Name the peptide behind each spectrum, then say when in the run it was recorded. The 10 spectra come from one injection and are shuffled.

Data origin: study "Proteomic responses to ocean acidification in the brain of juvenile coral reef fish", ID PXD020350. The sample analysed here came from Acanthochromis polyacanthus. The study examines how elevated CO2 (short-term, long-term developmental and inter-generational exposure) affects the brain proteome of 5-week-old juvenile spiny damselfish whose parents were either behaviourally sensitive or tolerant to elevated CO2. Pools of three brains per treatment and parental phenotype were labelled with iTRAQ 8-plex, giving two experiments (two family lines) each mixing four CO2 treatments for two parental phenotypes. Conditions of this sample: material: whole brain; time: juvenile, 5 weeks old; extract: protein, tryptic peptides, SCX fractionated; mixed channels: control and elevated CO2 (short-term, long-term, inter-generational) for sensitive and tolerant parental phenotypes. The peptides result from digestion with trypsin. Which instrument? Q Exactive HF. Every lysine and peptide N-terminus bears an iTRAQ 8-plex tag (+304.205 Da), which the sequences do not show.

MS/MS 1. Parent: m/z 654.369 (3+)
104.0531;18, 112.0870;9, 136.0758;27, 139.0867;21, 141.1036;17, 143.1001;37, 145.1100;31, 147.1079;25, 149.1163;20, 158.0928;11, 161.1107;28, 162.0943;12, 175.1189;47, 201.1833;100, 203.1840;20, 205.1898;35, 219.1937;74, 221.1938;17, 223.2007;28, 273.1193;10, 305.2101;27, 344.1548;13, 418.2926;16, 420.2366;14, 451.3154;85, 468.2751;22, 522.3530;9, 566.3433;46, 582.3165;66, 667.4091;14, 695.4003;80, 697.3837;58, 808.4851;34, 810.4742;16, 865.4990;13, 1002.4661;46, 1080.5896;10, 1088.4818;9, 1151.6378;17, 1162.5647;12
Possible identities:
1) YNILGTNAIMDK (99%)
Peaks accounted for: 104.0531 is immonium M, 136.0758 is immonium Y, 273.1193 is internal-GTN, 305.2101 is intact tag, 344.1548 is internal-GTNA, 451.3154 is y1, 468.2751 is b1, 566.3433 is y2, 582.3165 is b2, 667.4091 is a3, 695.4003 is b3, 697.3837 is y3, 808.4851 is b4, 810.4742 is y4, 865.4990 is b5, 1080.5896 is b7, 1151.6378 is b8
Retention time: 30.1 min

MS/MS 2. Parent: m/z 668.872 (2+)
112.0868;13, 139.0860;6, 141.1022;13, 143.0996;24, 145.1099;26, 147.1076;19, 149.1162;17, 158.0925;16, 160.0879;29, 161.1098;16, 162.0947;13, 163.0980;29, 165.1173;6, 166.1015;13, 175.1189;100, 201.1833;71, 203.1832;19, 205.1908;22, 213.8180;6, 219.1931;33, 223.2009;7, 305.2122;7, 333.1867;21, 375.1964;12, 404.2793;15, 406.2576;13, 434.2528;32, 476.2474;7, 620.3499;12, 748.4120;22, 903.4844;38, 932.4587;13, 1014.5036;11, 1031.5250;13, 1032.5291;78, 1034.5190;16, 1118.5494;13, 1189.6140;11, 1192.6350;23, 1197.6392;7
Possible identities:
1) ESVQITAER (99%)
Peaks accounted for: 112.0868 is immonium R-NH3, 158.0925 is y1-NH3, 175.1189 is y1, 305.2122 is intact tag, 375.1964 is y3, 406.2576 is a1, 434.2528 is b1, 476.2474 is y4, 620.3499 is b3, 748.4120 is b4, 903.4844 is y8
Retention time: 14.6 min

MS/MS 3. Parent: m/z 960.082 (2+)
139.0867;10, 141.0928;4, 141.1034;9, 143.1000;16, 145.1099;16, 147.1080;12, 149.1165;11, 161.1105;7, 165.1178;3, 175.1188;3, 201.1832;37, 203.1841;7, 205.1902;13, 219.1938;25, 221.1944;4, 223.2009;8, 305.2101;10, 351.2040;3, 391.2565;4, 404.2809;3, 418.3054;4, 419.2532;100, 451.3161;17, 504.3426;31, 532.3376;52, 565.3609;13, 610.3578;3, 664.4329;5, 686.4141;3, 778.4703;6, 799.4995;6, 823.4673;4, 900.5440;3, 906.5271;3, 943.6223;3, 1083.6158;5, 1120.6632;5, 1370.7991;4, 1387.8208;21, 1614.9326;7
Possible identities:
1) NIPGITLQNVNK (99%)
Peaks accounted for: 305.2101 is intact tag, 391.2565 is a1, 419.2532 is b1, 451.3161 is y1, 504.3426 is a2, 532.3376 is b2, 565.3609 is y2, 610.3578 is internal-PGITLQ, 664.4329 is y3, 686.4141 is b4, 778.4703 is y4, 799.4995 is b5, 900.5440 is b6, 906.5271 is y5, 1120.6632 is y7, 1370.7991 is y10-NH3, 1387.8208 is y10
Retention time: 25.9 min

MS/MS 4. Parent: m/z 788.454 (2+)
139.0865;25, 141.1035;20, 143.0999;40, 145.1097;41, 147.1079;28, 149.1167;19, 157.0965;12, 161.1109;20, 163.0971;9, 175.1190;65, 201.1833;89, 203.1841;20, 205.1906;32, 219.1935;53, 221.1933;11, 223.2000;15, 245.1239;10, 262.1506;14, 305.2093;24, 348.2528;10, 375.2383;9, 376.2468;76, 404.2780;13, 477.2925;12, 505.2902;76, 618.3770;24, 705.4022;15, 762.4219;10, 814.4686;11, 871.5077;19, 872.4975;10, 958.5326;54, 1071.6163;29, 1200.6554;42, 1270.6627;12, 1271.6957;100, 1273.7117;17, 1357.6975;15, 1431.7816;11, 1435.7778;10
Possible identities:
1) AEISGPTLQISR (99%)
Peaks accounted for: 175.1190 is y1, 245.1239 is y2-NH3, 262.1506 is y2, 348.2528 is a1, 375.2383 is y3, 376.2468 is b1, 477.2925 is a2, 505.2902 is b2, 618.3770 is b3, 705.4022 is b4, 762.4219 is b5, 814.4686 is y7, 871.5077 is y8, 958.5326 is y9, 1071.6163 is y10, 1200.6554 is y11
Retention time: 23.3 min

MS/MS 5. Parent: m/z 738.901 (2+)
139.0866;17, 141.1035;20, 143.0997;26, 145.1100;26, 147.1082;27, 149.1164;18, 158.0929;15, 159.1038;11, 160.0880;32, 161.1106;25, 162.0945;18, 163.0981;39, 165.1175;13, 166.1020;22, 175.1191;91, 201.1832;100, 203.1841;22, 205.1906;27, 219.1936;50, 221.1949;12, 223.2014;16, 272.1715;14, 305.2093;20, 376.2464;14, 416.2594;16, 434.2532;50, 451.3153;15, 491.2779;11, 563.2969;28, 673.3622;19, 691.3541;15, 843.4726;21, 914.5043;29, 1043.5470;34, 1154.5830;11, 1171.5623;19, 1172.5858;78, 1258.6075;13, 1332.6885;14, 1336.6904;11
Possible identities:
1) EEAGLGAEQLR (99%)
Peaks accounted for: 158.0929 is y1-NH3, 175.1191 is y1, 416.2594 is y3, 434.2532 is b1, 563.2969 is b2, 673.3622 is y6, 691.3541 is b4, 843.4726 is y8, 914.5043 is y9, 1043.5470 is y10, 1172.5858 is b9-NH3
Retention time: 17.9 min

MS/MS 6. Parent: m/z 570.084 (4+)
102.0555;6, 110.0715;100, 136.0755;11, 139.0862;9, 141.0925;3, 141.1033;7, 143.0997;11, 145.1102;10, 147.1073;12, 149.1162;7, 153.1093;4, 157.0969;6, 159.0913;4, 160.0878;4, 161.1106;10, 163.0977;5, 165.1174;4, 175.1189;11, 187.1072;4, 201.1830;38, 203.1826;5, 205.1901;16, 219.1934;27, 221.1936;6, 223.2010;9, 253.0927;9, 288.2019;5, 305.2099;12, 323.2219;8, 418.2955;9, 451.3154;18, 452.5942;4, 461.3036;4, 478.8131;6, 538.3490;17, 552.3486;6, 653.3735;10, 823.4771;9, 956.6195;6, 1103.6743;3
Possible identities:
1) RPAILTFHDVGLDSK (99%)
Peaks accounted for: 110.0715 is immonium H, 305.2099 is intact tag, 451.3154 is y1, 452.5942 is b9 3+, 478.8131 is b6 2+, 538.3490 is y2, 552.3486 is b7 2+, 653.3735 is y3, 823.4771 is y5, 956.6195 is b6, 1103.6743 is b7
Retention time: 23.6 min

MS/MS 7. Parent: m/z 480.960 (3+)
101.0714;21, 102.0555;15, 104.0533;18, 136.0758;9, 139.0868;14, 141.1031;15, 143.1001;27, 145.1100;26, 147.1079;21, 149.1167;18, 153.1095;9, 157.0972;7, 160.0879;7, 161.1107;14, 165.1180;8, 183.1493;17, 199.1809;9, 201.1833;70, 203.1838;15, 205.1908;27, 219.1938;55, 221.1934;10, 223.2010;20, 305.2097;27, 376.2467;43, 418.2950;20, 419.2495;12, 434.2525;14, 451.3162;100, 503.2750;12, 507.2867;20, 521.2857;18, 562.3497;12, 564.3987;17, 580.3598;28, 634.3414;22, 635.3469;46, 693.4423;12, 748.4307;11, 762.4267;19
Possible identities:
1) AMQIIEK (99%)
Peaks accounted for: 101.0714 is immonium Q, 102.0555 is immonium E, 104.0533 is immonium M, 305.2097 is intact tag, 376.2467 is b1, 451.3162 is y1, 507.2867 is b2, 562.3497 is y2-H2O, 580.3598 is y2, 635.3469 is b3, 693.4423 is y3, 748.4307 is b4
Retention time: 22.5 min

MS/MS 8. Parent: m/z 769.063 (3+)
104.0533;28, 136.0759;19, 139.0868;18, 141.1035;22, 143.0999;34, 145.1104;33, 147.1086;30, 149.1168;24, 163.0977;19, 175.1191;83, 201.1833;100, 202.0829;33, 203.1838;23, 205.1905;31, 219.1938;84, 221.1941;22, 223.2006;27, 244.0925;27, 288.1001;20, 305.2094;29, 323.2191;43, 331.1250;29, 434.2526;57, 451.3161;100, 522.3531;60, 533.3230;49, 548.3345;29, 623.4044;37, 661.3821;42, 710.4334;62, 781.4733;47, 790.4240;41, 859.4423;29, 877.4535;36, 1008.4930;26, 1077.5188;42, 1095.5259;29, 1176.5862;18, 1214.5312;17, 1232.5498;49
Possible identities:
1) EVQESMSVSNEASTAK (99%)
Peaks accounted for: 104.0533 is immonium M, 202.0829 is internal-SN, 244.0925 is internal-NE, 305.2094 is intact tag, 331.1250 is internal-SNE, 434.2526 is b1, 451.3161 is y1, 522.3531 is y2, 533.3230 is b2, 623.4044 is y3, 661.3821 is b3, 710.4334 is y4, 781.4733 is y5, 790.4240 is b4, 859.4423 is b5-H2O, 877.4535 is b5, 1008.4930 is b6, 1077.5188 is b7-H2O, 1095.5259 is b7, 1176.5862 is b8-H2O
Retention time: 18.8 min

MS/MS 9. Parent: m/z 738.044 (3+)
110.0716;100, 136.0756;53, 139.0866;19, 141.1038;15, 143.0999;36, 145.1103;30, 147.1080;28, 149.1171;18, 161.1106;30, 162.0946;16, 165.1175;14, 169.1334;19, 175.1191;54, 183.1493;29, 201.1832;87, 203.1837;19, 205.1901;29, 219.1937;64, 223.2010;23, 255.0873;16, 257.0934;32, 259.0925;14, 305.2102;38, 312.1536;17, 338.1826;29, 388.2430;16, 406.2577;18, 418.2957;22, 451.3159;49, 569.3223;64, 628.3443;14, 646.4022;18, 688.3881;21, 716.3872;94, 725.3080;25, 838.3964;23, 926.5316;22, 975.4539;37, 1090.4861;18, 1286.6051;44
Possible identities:
1) TYFPIPVDHLEEEYR (99%)
Peaks accounted for: 110.0716 is immonium H, 136.0756 is immonium Y, 175.1191 is y1, 259.0925 is internal-EE, 305.2102 is intact tag, 312.1536 is internal-PVD, 338.1826 is y2, 406.2577 is b1, 569.3223 is b2, 688.3881 is a3, 716.3872 is b3, 725.3080 is y5, 838.3964 is y6, 926.5316 is b5, 975.4539 is y7, 1090.4861 is y8, 1286.6051 is y10
Retention time: 31.2 min

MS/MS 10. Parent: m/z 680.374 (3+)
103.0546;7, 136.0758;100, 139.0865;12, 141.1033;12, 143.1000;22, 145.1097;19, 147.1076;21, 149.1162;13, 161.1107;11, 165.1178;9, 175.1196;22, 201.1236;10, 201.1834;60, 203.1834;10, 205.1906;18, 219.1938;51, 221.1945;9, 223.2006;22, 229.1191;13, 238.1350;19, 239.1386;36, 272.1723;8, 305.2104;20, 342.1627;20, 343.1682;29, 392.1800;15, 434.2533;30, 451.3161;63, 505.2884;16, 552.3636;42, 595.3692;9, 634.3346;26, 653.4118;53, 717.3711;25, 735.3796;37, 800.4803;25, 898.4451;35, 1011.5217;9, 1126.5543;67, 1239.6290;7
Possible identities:
1) EAETYLDLFTTK (99%)
Peaks accounted for: 136.0758 is immonium Y, 201.1236 is internal-LD-CO, 229.1191 is internal-LD, 305.2104 is intact tag, 392.1800 is internal-YLD, 434.2533 is b1, 451.3161 is y1, 505.2884 is b2, 552.3636 is y2, 634.3346 is b3, 653.4118 is y3, 717.3711 is b4-H2O, 735.3796 is b4, 800.4803 is y4, 898.4451 is b5, 1011.5217 is b6, 1126.5543 is b7, 1239.6290 is b8
Retention time: 35.1 min